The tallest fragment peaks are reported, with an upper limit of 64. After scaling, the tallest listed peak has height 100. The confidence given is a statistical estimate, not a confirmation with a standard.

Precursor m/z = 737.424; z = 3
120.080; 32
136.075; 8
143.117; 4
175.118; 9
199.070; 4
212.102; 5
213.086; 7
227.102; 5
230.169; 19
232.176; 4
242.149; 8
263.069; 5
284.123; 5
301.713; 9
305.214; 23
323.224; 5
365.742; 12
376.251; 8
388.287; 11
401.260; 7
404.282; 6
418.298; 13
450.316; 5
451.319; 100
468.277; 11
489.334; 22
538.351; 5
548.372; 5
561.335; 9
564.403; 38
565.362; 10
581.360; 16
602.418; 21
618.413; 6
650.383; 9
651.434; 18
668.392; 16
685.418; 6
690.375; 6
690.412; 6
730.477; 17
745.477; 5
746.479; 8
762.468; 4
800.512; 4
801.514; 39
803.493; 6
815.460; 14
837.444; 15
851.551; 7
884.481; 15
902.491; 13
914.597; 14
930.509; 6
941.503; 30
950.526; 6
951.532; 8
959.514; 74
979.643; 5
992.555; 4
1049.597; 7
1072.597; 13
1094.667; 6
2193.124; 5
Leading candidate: (+304.21)-YISFSGIESALSSLK(+304.21)
Assignment confidence: 0.99
Mods: a TMTpro tag on the N-terminus and a TMTpro tag on K15; Monoisotopic mass: 2209.2491 Da; Bond coverage: 11 of 14; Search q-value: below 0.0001; Protein match: E3 SUMO-protein ligase NSE2 (Nsmce2, Q91VT1); Neutral mass: 2209.250 Da
Assignments:
| m/z | ion |
|---|---|
| 451.319 | y(1) |
| 959.514 | b(6) |
| 564.403 | y(2) |
| 120.080 | imm. F |
| 941.503 | b(6)-H2O |
| 305.214 | whole tag |
| 651.434 | y(3) |
| 581.360 | b(2) |
| 668.392 | b(3) |
| 884.481 | b(5)-H2O |
| 815.460 | b(4) |
| 902.491 | b(5) |
| 1072.597 | b(7) |
| 468.277 | b(1) |
| 650.383 | b(3)-H2O |
| 136.075 | imm. Y |
| 851.551 | y(5) |
Probably mixed in: (+304.21)-ALLQAILQTEDM(+15.99)LK(+304.21) (3+), giving b(2) 489.334, b(3) 602.418, b(4) 730.477, b(5) 801.514, b(6) 914.597

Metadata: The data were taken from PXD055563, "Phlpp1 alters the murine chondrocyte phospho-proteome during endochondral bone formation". The material is from Mus musculus. Sample conditions: material: chondrocytes; extract: total protein (unenriched); fraction: 09. Digestion: trypsin. Mass spectrometer used: Orbitrap Fusion Lumos.